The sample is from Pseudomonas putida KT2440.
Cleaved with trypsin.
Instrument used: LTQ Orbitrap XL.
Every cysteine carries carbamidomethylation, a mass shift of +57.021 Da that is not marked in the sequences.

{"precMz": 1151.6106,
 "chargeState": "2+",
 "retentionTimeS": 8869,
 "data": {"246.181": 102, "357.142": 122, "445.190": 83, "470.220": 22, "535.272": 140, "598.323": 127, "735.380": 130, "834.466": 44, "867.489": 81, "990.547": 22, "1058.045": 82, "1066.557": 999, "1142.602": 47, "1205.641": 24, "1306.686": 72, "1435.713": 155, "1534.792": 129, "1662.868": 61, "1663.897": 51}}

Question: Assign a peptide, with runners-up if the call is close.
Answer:
1) GIPGSDIKVETSQGVVSLSSDVK (99%)

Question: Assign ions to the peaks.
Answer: 246.181 -> y2; 535.272 -> y5; 735.380 -> y7; 834.466 -> y8; 990.547 -> y10; 1205.641 -> y12; 1306.686 -> y13; 1435.713 -> y14; 1534.792 -> y15; 1662.868 -> y16; 1066.557 -> y21^2; 867.489 -> b9; 1058.045 -> y21-17^2; 1142.602 -> p-18^2; 357.142 -> int PGSD; 470.220 -> int PGSDI; 598.323 -> int PGSDIK

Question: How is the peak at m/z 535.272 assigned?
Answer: You are looking at y5 at m/z 535.272, which corresponds to the last 5 residues (SSDVK), charge 1+.